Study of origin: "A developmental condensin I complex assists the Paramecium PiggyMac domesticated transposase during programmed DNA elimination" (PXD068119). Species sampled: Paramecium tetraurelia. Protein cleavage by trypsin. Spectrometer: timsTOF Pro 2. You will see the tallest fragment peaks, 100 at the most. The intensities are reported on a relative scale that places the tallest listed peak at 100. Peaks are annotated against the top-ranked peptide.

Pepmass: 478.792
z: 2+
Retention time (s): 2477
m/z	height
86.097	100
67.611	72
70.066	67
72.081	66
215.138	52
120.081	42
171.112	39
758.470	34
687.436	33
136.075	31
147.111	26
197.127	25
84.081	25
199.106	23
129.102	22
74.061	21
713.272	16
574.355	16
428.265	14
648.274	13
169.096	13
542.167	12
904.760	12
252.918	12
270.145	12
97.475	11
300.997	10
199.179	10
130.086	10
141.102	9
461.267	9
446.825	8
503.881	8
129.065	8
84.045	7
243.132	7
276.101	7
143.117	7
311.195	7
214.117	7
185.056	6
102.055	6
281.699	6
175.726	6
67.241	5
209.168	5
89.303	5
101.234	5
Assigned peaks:
mz,ion
147.111,y1
461.267,y4
574.355,y5
687.436,y6
758.470,y7
428.265,y8^2
199.106,b2
270.145,b3
129.102,y1-H2O
130.086,y1-NH3
74.061,a1
171.112,a2
141.102,PA-CO internal
169.096,PA internal
70.066,immonium P
84.081,immonium K-NH3
86.097,immonium L/I
Peptide matches:
* TPAIINSLK, probability 50%
* TPALINSIK, probability 50%
Observed mass: 955.569 Da